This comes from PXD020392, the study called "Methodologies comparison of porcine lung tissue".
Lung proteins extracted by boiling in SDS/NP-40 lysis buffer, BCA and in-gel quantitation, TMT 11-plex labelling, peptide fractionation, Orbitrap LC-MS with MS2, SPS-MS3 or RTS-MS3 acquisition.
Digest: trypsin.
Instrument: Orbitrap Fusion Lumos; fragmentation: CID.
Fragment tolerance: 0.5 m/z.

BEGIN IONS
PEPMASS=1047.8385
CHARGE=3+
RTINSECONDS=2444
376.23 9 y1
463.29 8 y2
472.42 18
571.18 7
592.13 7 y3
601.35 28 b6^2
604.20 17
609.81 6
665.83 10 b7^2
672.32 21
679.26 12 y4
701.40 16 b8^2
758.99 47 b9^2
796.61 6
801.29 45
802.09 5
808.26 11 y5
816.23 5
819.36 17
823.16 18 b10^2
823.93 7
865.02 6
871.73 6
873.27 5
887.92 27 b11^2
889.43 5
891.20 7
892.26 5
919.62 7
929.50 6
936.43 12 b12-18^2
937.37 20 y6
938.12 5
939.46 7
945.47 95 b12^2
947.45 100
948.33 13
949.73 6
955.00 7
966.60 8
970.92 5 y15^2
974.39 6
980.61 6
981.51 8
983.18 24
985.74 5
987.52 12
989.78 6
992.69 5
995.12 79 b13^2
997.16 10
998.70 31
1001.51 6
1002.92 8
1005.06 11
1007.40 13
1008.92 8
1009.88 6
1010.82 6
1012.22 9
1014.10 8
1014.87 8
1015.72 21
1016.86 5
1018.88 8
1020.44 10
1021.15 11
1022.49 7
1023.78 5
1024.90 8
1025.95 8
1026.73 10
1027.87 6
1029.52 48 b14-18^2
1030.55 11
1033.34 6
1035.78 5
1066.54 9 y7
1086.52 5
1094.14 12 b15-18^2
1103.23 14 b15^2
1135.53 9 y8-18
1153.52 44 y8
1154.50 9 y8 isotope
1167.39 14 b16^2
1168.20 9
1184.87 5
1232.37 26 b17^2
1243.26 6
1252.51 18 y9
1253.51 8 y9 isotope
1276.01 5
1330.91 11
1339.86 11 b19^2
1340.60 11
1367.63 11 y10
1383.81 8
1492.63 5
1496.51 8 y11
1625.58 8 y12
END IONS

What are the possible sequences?
[TMT6plex]-K[TMT6plex]VEEEQEADEEDVSEEESESK[TMT6plex]
Est. probability: 99%

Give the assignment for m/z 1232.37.
The peak at m/z 1232.37 is the ion b17^2, which here means the first 17 residues (KVEEEQEADEEDVSEEE), charge 2+.